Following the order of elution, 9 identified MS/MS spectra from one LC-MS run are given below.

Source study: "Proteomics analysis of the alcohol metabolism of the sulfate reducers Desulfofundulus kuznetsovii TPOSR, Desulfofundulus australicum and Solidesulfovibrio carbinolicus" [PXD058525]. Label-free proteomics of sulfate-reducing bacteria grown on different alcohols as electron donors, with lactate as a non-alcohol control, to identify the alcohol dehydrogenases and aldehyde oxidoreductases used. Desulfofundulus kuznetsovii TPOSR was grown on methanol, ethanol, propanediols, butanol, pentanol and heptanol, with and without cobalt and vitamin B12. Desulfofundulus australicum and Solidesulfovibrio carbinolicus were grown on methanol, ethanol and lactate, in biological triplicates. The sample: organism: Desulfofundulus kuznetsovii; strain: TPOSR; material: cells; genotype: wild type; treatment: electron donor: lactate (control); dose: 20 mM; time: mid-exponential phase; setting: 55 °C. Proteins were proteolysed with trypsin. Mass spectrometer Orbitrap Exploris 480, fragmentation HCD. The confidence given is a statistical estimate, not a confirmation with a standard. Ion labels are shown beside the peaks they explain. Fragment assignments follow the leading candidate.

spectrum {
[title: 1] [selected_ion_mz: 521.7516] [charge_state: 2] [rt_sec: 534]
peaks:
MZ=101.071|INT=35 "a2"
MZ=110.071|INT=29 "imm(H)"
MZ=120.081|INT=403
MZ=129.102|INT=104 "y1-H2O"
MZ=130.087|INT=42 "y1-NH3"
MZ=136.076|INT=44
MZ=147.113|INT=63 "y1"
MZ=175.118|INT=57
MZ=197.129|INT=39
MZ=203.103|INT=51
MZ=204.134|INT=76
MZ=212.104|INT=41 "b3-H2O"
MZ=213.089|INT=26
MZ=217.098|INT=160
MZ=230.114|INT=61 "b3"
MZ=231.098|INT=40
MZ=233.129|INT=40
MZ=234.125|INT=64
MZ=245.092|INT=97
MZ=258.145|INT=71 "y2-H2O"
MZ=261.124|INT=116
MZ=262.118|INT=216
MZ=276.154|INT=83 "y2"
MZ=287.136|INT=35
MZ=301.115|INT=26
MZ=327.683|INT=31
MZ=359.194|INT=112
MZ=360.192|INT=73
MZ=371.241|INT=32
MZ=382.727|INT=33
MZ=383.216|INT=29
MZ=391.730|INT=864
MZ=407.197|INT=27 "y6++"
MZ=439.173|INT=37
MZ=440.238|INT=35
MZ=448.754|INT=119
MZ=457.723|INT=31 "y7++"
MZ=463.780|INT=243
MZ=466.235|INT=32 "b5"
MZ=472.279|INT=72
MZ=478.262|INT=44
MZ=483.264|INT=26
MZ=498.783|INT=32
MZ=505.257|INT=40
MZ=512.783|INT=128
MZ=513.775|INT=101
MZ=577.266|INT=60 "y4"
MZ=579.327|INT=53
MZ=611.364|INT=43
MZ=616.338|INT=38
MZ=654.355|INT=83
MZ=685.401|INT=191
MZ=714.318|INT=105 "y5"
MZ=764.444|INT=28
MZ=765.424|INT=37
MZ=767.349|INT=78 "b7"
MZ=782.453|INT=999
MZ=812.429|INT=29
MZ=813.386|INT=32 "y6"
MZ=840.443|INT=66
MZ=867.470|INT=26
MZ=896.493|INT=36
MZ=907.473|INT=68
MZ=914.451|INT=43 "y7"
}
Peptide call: GATVHWDEK
Confidence: very likely, 90%

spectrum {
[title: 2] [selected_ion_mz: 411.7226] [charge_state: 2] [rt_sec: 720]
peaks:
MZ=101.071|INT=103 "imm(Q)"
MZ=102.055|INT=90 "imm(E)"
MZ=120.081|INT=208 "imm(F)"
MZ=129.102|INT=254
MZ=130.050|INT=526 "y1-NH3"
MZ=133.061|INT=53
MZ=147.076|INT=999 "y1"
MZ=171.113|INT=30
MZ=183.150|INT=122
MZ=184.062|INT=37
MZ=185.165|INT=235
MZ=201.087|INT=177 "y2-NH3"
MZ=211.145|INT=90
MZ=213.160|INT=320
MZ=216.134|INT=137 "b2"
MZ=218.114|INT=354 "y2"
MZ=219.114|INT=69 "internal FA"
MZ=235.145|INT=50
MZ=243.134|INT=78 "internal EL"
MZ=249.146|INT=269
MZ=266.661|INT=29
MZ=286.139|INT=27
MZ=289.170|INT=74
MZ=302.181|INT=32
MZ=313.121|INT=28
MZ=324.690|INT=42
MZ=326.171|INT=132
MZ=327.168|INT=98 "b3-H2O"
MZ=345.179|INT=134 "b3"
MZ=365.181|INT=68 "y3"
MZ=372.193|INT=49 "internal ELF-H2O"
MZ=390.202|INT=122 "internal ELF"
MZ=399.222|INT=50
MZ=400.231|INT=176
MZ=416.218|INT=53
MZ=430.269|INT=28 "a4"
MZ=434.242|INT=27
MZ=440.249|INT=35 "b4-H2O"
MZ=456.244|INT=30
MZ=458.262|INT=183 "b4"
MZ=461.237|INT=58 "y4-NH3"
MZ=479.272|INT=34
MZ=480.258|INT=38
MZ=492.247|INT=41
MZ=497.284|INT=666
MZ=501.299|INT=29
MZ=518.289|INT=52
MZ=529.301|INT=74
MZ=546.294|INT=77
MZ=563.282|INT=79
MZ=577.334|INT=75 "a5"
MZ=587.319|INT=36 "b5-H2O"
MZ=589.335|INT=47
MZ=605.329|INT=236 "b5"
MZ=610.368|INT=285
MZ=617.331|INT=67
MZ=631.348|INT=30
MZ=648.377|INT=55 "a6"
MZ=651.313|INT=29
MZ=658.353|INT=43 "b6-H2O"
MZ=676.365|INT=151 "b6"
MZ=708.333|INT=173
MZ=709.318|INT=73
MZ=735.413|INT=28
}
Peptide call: SKELFAQ
Confidence: near certain, 99%

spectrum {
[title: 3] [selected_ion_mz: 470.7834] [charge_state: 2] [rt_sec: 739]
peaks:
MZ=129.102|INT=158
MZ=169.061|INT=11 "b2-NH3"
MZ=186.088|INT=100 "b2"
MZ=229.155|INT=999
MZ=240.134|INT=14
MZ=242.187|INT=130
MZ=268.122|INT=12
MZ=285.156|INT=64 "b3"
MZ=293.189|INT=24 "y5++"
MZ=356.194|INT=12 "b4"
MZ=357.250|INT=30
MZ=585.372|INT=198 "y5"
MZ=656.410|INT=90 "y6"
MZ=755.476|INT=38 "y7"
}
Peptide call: ANVAPIISR
Confidence: very likely, 85%
Close rivals: anything else - long shot, 15%

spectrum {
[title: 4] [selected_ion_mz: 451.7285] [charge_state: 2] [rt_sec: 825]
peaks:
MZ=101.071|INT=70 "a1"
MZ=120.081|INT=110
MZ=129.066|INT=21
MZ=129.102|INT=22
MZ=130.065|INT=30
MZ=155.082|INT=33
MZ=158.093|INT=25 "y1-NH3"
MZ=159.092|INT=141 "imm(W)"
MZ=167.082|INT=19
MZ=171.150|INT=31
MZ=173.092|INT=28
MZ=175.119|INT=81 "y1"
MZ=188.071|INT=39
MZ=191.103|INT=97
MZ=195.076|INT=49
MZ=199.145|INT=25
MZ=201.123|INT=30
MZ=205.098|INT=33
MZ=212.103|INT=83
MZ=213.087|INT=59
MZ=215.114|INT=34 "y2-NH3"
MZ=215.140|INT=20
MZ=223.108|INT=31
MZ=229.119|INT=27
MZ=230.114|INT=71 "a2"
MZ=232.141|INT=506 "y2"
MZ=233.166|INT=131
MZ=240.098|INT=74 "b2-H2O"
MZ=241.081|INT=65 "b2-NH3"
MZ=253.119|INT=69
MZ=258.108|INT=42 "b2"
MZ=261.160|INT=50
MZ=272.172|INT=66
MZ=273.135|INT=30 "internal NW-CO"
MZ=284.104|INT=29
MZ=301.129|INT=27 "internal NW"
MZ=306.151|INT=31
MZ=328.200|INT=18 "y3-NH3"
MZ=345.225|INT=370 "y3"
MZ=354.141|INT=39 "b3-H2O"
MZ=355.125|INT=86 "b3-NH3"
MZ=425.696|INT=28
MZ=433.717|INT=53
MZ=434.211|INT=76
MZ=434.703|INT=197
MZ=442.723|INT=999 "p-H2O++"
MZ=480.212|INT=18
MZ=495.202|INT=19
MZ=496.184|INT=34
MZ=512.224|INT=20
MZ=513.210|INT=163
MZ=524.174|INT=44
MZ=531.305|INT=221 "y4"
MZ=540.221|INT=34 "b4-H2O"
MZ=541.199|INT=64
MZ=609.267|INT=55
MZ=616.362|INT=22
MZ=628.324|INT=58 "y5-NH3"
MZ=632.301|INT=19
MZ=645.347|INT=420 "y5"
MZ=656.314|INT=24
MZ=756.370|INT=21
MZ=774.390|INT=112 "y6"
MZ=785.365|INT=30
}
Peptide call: QENWIGR
Confidence: near certain, 99%

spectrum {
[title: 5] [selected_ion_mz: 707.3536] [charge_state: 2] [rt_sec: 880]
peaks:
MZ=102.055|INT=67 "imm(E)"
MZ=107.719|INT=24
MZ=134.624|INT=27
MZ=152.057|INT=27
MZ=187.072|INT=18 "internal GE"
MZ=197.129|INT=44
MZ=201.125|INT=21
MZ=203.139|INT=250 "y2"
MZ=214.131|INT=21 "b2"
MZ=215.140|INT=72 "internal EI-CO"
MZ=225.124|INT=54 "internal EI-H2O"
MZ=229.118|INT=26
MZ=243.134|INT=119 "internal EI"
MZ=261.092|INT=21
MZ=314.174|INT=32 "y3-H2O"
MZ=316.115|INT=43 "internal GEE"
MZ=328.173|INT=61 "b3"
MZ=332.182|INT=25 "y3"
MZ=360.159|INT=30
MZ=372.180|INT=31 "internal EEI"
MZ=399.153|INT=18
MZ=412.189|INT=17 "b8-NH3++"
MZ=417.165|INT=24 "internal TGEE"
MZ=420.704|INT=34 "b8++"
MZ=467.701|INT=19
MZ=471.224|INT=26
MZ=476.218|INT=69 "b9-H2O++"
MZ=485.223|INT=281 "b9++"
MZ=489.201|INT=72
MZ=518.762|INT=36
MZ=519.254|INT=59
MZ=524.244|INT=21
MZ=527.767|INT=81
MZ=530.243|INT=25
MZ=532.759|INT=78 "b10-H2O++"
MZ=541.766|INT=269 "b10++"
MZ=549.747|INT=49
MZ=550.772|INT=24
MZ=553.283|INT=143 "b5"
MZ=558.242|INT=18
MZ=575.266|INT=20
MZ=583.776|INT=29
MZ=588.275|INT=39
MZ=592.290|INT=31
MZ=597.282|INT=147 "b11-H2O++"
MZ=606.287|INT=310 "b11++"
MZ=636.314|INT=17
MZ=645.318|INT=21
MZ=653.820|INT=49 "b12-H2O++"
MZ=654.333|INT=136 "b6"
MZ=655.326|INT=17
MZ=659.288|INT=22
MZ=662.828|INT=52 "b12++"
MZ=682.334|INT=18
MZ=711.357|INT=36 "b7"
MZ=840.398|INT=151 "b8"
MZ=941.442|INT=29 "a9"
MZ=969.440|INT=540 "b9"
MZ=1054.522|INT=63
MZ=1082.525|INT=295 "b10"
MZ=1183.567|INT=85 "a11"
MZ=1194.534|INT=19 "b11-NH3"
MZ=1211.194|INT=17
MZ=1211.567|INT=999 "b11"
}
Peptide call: GRNPQTGEEIEIA
Confidence: near certain, 99%

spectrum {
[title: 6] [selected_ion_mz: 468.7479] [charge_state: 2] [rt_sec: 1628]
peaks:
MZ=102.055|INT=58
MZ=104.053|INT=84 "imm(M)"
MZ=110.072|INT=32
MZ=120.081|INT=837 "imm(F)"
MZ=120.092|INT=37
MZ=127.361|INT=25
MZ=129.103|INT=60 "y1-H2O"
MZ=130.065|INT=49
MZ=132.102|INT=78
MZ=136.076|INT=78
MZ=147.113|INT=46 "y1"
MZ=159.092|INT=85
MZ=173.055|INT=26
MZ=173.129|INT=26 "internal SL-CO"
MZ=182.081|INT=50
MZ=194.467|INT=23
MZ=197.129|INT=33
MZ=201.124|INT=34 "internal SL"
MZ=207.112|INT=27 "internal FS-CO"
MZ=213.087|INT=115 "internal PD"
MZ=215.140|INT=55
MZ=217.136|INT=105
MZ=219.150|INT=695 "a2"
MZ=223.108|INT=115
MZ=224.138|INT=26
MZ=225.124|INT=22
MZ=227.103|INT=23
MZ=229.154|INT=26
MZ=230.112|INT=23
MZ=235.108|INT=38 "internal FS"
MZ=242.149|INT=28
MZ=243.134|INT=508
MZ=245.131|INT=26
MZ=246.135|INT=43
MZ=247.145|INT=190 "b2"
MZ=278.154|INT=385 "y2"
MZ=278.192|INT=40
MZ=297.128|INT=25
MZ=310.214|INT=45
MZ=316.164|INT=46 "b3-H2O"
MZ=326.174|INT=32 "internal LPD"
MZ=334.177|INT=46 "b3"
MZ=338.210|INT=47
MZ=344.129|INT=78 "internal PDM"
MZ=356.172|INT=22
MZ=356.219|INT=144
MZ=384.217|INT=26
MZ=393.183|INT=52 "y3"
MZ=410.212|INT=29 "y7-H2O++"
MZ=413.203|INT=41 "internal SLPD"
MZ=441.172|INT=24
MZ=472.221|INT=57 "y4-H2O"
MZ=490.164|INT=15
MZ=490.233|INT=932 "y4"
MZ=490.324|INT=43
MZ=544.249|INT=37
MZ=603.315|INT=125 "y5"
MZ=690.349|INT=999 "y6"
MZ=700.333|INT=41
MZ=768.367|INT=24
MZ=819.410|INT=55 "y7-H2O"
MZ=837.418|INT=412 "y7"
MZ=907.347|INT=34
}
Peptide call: VFSLPDMK
Confidence: near certain, 99%

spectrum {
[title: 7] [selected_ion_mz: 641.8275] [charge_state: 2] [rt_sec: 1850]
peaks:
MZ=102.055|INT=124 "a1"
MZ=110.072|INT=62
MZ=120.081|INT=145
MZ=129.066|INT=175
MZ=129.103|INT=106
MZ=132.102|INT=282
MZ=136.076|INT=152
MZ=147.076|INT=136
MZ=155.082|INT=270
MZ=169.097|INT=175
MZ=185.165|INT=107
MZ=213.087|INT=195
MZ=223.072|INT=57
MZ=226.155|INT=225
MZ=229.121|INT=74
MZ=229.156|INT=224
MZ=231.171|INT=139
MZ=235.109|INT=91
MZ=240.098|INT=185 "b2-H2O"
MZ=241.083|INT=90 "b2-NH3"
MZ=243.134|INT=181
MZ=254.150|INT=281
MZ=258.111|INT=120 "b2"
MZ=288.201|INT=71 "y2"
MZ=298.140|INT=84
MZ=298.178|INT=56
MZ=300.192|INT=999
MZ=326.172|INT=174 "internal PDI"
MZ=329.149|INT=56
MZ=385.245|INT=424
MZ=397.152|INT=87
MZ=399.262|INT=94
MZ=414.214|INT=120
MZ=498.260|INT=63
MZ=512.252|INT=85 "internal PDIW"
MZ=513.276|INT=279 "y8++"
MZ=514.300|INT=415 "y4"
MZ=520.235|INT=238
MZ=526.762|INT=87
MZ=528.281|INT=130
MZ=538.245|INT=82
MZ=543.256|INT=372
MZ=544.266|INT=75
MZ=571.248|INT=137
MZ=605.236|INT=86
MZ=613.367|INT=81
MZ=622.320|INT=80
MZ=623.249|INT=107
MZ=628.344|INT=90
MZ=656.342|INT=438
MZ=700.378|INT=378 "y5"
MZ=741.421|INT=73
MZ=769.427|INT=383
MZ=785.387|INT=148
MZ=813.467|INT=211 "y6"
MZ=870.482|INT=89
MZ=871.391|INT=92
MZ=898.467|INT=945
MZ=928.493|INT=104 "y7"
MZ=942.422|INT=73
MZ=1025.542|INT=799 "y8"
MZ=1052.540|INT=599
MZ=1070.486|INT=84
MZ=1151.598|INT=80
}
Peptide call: EQPDIWPELR
Confidence: near certain, 99%

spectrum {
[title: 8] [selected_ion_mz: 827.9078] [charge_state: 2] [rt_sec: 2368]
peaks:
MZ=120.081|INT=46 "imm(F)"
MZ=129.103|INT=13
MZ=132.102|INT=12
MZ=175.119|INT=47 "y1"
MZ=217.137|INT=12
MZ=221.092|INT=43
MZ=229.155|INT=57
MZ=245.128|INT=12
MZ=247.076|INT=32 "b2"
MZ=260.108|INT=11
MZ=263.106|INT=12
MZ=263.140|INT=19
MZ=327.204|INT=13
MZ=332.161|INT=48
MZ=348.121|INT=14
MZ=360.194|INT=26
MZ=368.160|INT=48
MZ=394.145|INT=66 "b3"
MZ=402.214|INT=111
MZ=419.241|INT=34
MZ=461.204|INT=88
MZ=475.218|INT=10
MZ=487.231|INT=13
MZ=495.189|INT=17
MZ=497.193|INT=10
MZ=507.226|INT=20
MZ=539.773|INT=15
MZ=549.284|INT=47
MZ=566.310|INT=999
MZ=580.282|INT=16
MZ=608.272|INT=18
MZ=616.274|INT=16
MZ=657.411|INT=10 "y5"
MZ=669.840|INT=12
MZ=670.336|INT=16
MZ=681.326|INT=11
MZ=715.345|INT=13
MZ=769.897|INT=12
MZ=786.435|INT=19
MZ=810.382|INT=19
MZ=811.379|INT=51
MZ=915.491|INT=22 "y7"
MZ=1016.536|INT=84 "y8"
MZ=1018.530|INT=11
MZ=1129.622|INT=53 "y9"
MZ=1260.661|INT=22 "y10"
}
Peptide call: MDFMLTEEQQLLR as its M+1 isotope
Confidence: near certain, 99%

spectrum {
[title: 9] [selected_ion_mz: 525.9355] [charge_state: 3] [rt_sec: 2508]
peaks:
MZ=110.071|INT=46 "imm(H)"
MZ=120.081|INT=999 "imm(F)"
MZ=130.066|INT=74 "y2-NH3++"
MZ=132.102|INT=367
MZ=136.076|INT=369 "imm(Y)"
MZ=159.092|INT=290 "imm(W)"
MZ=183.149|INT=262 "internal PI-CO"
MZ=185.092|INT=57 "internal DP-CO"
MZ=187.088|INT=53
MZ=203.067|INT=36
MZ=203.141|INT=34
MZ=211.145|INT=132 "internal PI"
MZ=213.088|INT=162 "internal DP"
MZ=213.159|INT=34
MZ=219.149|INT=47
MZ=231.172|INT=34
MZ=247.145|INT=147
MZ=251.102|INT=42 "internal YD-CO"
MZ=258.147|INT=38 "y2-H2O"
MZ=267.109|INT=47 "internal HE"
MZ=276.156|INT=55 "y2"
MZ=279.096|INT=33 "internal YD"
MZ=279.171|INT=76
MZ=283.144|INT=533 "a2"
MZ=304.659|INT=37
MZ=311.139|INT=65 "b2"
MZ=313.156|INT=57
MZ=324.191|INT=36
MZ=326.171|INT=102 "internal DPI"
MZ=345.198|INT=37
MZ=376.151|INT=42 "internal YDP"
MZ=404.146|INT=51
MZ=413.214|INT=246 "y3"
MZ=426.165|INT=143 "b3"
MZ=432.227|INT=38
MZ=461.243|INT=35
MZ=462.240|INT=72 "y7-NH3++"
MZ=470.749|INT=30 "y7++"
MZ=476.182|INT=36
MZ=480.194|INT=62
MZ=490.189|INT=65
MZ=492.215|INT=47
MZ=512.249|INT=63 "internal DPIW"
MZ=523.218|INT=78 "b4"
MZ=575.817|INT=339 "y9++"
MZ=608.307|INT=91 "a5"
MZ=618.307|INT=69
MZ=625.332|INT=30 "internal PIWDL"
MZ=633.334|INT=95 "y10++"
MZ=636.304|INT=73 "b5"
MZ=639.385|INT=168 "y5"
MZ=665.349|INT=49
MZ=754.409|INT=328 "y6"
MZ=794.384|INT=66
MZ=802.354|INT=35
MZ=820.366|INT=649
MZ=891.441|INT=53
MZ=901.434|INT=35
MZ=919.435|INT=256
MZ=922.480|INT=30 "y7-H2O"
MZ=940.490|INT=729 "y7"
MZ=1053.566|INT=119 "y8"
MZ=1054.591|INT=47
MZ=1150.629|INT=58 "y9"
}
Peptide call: FYDPIWDLIHEK
Confidence: near certain, 99%